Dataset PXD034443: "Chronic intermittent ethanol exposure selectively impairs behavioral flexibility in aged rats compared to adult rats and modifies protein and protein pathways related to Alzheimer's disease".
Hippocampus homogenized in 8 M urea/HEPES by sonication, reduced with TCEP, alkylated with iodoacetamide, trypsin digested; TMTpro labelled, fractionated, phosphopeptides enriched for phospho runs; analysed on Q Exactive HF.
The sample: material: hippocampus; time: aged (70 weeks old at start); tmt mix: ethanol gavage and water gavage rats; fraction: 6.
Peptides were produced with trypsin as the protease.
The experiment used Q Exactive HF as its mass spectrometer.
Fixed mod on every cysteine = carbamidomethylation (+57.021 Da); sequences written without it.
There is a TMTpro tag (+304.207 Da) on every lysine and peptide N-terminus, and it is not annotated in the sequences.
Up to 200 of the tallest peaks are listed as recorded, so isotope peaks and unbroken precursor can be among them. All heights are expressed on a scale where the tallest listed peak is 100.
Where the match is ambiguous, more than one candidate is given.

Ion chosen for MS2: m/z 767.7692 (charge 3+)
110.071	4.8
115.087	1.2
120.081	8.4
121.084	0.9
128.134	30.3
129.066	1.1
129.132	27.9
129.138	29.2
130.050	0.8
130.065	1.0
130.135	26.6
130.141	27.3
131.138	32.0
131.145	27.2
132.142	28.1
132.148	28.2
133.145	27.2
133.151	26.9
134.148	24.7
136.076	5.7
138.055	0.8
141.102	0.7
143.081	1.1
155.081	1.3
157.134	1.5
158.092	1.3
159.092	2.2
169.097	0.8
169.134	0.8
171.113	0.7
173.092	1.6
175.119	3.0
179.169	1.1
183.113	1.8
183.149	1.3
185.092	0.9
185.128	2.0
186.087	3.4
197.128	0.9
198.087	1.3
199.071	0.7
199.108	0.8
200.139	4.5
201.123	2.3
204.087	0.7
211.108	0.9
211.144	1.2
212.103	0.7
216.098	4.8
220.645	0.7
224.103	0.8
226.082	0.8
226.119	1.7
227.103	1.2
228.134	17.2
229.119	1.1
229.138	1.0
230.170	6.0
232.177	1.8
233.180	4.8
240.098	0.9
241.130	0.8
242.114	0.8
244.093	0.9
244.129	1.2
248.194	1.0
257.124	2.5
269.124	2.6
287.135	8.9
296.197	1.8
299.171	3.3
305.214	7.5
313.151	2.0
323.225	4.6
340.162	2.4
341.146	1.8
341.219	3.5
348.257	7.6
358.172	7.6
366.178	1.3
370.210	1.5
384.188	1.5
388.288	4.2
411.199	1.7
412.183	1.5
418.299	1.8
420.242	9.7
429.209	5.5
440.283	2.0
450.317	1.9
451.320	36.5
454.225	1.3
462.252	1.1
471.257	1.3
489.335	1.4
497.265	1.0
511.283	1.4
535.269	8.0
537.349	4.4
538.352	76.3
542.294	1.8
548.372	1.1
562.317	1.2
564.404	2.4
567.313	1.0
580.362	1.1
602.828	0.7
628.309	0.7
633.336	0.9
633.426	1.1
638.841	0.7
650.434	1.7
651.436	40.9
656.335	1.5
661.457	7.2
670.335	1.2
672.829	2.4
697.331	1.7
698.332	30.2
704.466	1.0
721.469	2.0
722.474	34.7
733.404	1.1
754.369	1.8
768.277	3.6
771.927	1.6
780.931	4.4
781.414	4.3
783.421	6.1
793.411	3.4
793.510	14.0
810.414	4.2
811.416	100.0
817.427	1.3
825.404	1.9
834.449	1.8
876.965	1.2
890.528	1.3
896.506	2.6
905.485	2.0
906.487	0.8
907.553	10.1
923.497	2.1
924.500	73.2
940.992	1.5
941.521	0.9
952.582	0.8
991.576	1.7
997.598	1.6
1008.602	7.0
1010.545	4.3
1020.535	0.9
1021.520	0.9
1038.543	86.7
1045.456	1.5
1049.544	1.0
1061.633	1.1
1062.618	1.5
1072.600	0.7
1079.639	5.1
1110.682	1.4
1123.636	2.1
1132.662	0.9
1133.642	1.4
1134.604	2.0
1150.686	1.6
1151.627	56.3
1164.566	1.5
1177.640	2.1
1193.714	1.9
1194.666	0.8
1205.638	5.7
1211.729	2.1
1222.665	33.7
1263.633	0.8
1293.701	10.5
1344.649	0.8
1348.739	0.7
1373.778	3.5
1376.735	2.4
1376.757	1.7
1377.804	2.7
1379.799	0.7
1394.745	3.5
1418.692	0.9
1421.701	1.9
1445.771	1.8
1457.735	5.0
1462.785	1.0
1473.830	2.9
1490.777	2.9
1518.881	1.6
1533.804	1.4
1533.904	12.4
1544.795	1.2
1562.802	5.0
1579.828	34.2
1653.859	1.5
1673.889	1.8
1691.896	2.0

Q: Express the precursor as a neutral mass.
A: 2300.286 Da, i.e. (m/z − 1.00728) × 3.

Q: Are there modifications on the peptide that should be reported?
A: Yes, this peptide carries deamidation on N1.

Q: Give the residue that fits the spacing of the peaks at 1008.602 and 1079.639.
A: Gap: 71.037 | Match: alanine (A) | Residue mass: 71.037

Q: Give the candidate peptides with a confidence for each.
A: N[Deamidated]DYLLNLAATNAAISK
How sure: 99%

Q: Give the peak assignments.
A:
  115.09 int(AA-CO)
  128.13 tag reporter
  129.13 tag reporter
  129.14 tag reporter
  130.14 tag reporter
  130.14 tag reporter
  131.14 tag reporter
  131.15 tag reporter
  132.14 tag reporter
  132.15 tag reporter
  133.15 tag reporter
  133.15 tag reporter
  134.15 tag reporter
  136.08 Imm-Y
  143.08 int(AA)
  155.08 int(AT-H2O)
  157.13 int(LA-CO)
  158.09 int(NA-CO)
  173.09 int(AT)
  183.11 int(IS-H2O)
  185.13 int(LA)
  186.09 int(NA)
  198.09 int(TN-H2O)
  200.14 int(LN-CO)
  201.12 int(IS)
  216.10 int(TN)
  226.12 int(AAT-H2O)
  228.13 int(LN)
  229.14 int(LN) M+1
  244.13 int(AAT)
  257.12 int(NAA)
  269.12 int(ATN-H2O)
  287.14 int(ATN)
  299.17 int(NLA)
  305.21 whole tag
  341.22 int(LLN)
  358.17 int(AATN)
  370.21 int(NLAA)
  420.24 b1
  451.32 y1
  535.27 b2
  538.35 y2
  633.43 y3-H2O
  651.44 y3
  670.34 a3
  698.33 b3
  704.47 y4-H2O
  722.47 y4
  783.42 a4
  793.41 b4-H2O
  793.51 y5
  811.42 b4
  890.53 y6-NH3
  896.51 a5
  907.55 y6
  924.50 b5
  991.58 y7-NH3
  1008.60 y7
  1010.55 a6
  1020.54 b6-H2O
  1021.52 b6-NH3
  1038.54 b6
  1061.63 y8-H2O
  1062.62 y8-NH3
  1079.64 y8
  1123.64 a7
  1132.66 y9-H2O
  1133.64 y9-NH3
  1134.60 b7-NH3
  1151.63 b7
  1194.67 a8
  1205.64 b8-NH3
  1222.67 b8
  1293.70 b9
  1376.74 b10-H2O
  1377.80 y11
  1394.75 b10
  1490.78 b11-H2O
  1562.80 b12-NH3
  1579.83 b12

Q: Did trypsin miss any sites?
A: It has none.

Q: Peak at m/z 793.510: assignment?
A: The ion observed at m/z 793.510 is y5. It represents the last 5 residues (AAISK), charge 1+.

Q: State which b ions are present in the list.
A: b1, b2, b3, b4, b5, b6, b7, b8, b9, b10 and b12.

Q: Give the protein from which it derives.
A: SLIT-ROBO Rho GTPase activating protein 3 (Srgap3, A0A8I6GHT9), residues 241 to 256.